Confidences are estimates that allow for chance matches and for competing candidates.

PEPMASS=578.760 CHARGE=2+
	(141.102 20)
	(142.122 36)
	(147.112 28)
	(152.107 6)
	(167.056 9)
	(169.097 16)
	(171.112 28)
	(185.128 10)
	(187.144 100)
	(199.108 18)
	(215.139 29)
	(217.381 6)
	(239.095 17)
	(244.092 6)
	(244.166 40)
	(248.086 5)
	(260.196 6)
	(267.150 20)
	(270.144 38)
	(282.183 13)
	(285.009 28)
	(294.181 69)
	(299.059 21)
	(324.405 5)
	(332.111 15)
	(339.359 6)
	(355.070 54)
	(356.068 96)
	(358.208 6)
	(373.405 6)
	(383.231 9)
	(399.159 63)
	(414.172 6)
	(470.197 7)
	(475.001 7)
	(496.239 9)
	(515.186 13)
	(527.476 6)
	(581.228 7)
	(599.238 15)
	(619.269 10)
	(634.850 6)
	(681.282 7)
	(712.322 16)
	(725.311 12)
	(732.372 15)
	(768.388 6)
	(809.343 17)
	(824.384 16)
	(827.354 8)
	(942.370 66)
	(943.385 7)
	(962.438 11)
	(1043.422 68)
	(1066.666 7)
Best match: ITDDLEAHQD
Chance of being right: 99%
Cleavages seen: 7 of 9 | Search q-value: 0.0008 | Protein match: Acetyl-CoA carboxylase (pod-2, H2L0M0) | Species: Caenorhabditis elegans | Observed mass: 1155.505 Da
Peak assignments: y3 399.159, y4 470.197, y5 599.238, y6 712.322, y7 827.354, y7++ 414.172, y8 942.370, y9 1043.422, b2 215.139, y2-H2O 244.092, y5-H2O 581.228, y7-H2O 809.343, a2 187.144

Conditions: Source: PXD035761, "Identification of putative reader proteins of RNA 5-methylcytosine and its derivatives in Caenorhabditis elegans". Taxonomy: Caenorhabditis elegans. Recorded for this sample: material: whole worm lysate, RNA bait pulldown; time: gravid adult; medium: NGM plates with E. coli HB101. Digestion enzyme: trypsin. Which instrument? Q Exactive. Peaks come from MaxQuant's processed lists, in which most multiply charged fragments are given as 1+.